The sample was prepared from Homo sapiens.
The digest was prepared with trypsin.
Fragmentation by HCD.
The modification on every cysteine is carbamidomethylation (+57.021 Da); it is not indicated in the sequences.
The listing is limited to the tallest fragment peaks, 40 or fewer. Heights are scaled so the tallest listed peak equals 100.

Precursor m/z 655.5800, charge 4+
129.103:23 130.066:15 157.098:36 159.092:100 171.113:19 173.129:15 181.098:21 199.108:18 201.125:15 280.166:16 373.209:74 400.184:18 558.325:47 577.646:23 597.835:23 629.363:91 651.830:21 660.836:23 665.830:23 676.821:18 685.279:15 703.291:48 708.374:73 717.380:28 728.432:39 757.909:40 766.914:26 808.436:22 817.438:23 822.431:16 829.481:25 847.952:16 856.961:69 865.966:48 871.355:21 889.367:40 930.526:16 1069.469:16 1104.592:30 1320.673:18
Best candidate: VGAGDTSDWPTVLSESSTTVAGKPEK (confidence 0.90)
Formula: C112H179N29O43
Precursor error: +7.5 ppm
Intensity explained: 90%
Species: Homo sapiens
Neutral mass: 2618.291 Da
Residues whose order the peaks leave open: V1-G2, A3-D5, T6-D8, S14-E15, G22-K23, P24-K26
Peak annotations: 373.209 -> y3, 558.325 -> y5, 629.363 -> y6, 728.432 -> y7, 829.481 -> y8, 930.526 -> y9, 1104.592 -> y11, 1320.673 -> y13, 660.836 -> y13++, 717.380 -> y14++, 766.914 -> y15++, 817.438 -> y16++, 865.966 -> y17++, 577.646 -> y17+++, 157.098 -> b2, 400.184 -> b5, 703.291 -> b8, 889.367 -> b9, 651.830 -> y13-H2O++, 708.374 -> y14-H2O++, 757.909 -> y15-H2O++, 808.436 -> y16-H2O++, 856.961 -> y17-H2O++, 685.279 -> b8-H2O, 871.355 -> b9-H2O, 1069.469 -> b11-H2O, 129.103 -> a2, 171.113 -> VA internal, 173.129 -> TV-CO internal, 181.098 -> PT-H2O internal, 199.108 -> PT internal, 201.125 -> TV internal, 159.092 -> Imm-W